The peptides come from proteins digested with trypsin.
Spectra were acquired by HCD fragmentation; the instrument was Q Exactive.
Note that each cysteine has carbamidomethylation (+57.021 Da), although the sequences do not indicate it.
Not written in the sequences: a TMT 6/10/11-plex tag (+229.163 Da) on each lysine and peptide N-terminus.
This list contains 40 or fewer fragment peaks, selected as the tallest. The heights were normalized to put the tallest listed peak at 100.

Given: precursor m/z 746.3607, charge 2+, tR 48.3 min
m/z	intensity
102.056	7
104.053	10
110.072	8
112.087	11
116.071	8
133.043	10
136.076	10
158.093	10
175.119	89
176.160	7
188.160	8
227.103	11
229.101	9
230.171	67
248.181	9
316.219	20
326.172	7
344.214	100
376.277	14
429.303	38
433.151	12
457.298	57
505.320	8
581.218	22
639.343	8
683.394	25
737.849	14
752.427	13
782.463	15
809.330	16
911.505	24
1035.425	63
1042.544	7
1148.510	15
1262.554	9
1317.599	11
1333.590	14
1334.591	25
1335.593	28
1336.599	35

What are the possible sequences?
1) NLPEVEMCDR	99%

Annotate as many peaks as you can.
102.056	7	immonium E
104.053	10	immonium M
110.072	8	?
112.087	11	immonium R-NH3
116.071	8	?
133.043	10	immonium C(cam)
136.076	10	?
158.093	10	y1-NH3
175.119	89	y1
176.160	7	?
188.160	8	?
227.103	11	int(PE)
229.101	9	?
230.171	67	cleaved tag
248.181	9	?
316.219	20	a1
326.172	7	int(PEV)
344.214	100	b1
376.277	14	?
429.303	38	a2
433.151	12	y3-NH3
457.298	57	b2
505.320	8	?
581.218	22	y4
639.343	8	?
683.394	25	b4
737.849	14	precursor-NH3++
752.427	13	?
782.463	15	b5
809.330	16	y6
911.505	24	b6
1035.425	63	y8
1042.544	7	b7
1148.510	15	y9
1262.554	9	?
1317.599	11	b9
1333.590	14	?
1334.591	25	?
1335.593	28	?
1336.599	35	?

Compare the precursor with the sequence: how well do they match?
+0.5 ppm, based on a calculated m/z of 746.3603.

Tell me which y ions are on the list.
y1, y4, y6, y8 and y9.

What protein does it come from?
Ras suppressor protein 1 (RSU1, I3KD10), residues 22 to 31.

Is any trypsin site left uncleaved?
No site was missed.